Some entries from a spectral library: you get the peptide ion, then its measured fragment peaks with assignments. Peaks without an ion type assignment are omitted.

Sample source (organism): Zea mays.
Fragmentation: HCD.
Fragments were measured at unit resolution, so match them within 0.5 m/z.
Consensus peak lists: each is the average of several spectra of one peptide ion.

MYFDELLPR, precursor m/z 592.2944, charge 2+
mz[120.1]=222 "Imm-F"
mz[136.1]=269 "Imm-Y"
mz[157.1]=26 "y1-H2O"
mz[175.1]=102 "y1"
mz[254.2]=24 "y2-H2O"
mz[255.1]=174 "y2-NH3"
mz[267.1]=999 "a2"
mz[272.1]=250 "y2"
mz[295.1]=196 "b2"
mz[368.2]=38 "y3-NH3"
mz[385.2]=137 "y3"
mz[386.2]=29 "y3 iso1"
mz[442.2]=38 "b3"
mz[498.3]=234 "y4"
mz[499.3]=56 "y4 iso1"
mz[609.3]=42 "y5-H2O"
mz[627.3]=408 "y5"
mz[628.4]=109 "y5 iso1"
mz[724.3]=28 "y6-H2O"
mz[742.4]=431 "y6"
mz[743.3]=162 "y6 iso1"
mz[889.5]=879 "y7"
mz[890.5]=470 "y7 iso1"
mz[1052.5]=262 "y8"
mz[1053.4]=139 "y8 iso1"
P(correct): 99%

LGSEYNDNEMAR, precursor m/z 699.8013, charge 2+
mz[171.1]=285 "b2"
mz[175.1]=275 "y1"
mz[229.2]=47 "y2-NH3"
mz[230.2]=51 "a3"
mz[240.1]=137 "b3-H2O"
mz[246.2]=208 "y2"
mz[258.2]=160 "b3"
mz[359.3]=81 "a4 or y3-H2O"
mz[369.2]=158 "b4-H2O"
mz[377.3]=227 "y3"
mz[387.2]=86 "b4"
mz[488.3]=48 "y4-H2O"
mz[506.4]=160 "y4"
mz[507.4]=61 "y4 iso1"
mz[522.4]=61 "a5"
mz[602.3]=50 "y5-H2O"
mz[603.4]=72 "y5-NH3"
mz[620.4]=497 "y5"
mz[621.4]=88 "y5 iso1"
mz[735.4]=466 "y6"
mz[736.4]=95 "y6 iso1"
mz[832.5]=184 "y7-NH3"
mz[849.4]=999 "y7"
mz[850.4]=303 "y7 iso1"
mz[995.5]=92 "y8-NH3"
mz[1012.5]=941 "y8"
mz[1013.5]=343 "y8 iso1"
mz[1123.6]=81 "y9-H2O"
mz[1141.6]=241 "y9"
mz[1142.6]=77 "y9 iso1"
mz[1228.6]=129 "y10"
mz[1229.6]=64 "y10 iso1"
mz[1285.6]=301 "y11"
mz[1286.6]=129 "y11 iso1"
P(correct): 99%

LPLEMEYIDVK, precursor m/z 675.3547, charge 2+
mz[147.1]=503 "y1"
mz[246.2]=859 "y2"
mz[361.3]=255 "y3"
mz[619.0]=999 "y10++"
mz[637.5]=256 "y5"
mz[638.5]=115 "y5 iso1"
mz[713.5]=104 "b6"
mz[766.5]=266 "y6"
mz[876.5]=183 "b7"
mz[877.5]=68 "b7 iso1"
mz[880.4]=48 "y7-NH3"
mz[897.5]=591 "y7"
mz[898.6]=162 "y7 iso1"
mz[1008.5]=161 "y8-H2O"
mz[1026.6]=938 "y8"
mz[1027.6]=307 "y8 iso1"
mz[1104.6]=169 "b9"
mz[1105.6]=68 "b9 iso1"
mz[1139.6]=751 "y9"
mz[1140.6]=282 "y9 iso1"
P(correct): 99%

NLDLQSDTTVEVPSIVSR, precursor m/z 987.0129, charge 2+
mz[175.2]=109 "y1"
mz[200.2]=209 "a2"
mz[211.2]=96 "b2-NH3"
mz[228.2]=425 "b2"
mz[262.2]=86 "y2"
mz[315.2]=120 "a3"
mz[325.3]=51 "b3-H2O"
mz[326.3]=72 "b3-NH3"
mz[343.2]=388 "b3"
mz[361.3]=125 "y3"
mz[428.3]=48 "a4"
mz[456.3]=141 "b4"
mz[561.4]=50 "y5"
mz[584.4]=87 "b5"
mz[641.5]=58 "y6-NH3"
mz[658.5]=999 "y6"
mz[659.5]=326 "y6 iso1"
mz[671.4]=50 "b6"
mz[757.5]=310 "y7"
mz[758.6]=144 "y7 iso1"
mz[886.6]=402 "y8"
mz[1086.7]=213 "y10"
mz[1187.8]=304 "y11"
mz[1188.7]=176 "y11 iso1"
mz[1302.8]=180 "y12"
mz[1303.8]=122 "y12 iso1"
mz[1371.8]=61 "y13-H2O"
mz[1389.8]=444 "y13"
mz[1390.8]=376 "y13 iso1"
mz[1500.9]=92 "y14-NH3"
mz[1501.9]=67 "y14-NH3 iso1"
mz[1517.9]=176 "y14"
mz[1518.8]=149 "y14 iso1"
P(correct): 99%